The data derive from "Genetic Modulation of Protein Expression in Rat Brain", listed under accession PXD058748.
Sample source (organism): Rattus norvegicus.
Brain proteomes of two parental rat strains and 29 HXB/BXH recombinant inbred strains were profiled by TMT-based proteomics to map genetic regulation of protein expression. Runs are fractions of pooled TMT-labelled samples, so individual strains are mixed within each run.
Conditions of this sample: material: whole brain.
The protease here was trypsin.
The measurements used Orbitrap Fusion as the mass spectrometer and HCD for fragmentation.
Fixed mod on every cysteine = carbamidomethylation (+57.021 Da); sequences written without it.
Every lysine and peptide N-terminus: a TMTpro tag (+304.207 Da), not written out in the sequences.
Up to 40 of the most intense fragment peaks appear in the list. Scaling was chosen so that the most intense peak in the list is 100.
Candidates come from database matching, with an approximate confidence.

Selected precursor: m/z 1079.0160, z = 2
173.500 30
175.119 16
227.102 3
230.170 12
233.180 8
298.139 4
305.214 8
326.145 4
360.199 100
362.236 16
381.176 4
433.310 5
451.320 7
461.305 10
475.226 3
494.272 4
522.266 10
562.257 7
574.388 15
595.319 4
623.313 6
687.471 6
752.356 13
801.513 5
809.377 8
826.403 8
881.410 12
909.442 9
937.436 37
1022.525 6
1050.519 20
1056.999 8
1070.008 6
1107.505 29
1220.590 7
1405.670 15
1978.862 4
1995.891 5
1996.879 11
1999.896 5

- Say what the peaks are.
  y3 at 360.20; b6 at 937.44; y10 at 1107.51; b7 at 1050.52; b1 at 362.24; y1 at 175.12; y13 at 1405.67; b4 at 752.36; y8 at 881.41; b2 at 522.27; a6 at 909.44; tag ion at 305.21; b5 at 809.38; y11 at 1220.59; y5 at 562.26; prec-H2O++ at 1070.01; b3 at 623.31; a7 at 1022.53; a3 at 595.32; a2 at 494.27; int(PEA) at 298.14; y4 at 475.23; int(PE) at 227.10

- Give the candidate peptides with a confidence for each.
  {"GCTEGQLPEATFSDGQR": 0.99}

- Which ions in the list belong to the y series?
  y1, y3, y4, y5, y8, y10, y11 and y13.

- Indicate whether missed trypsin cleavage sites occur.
  No.

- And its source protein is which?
  WD repeat-containing protein 81 (Wdr81, D4A929), residues 1441 to 1457.

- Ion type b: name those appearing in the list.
  b1, b2, b3, b4, b5, b6 and b7.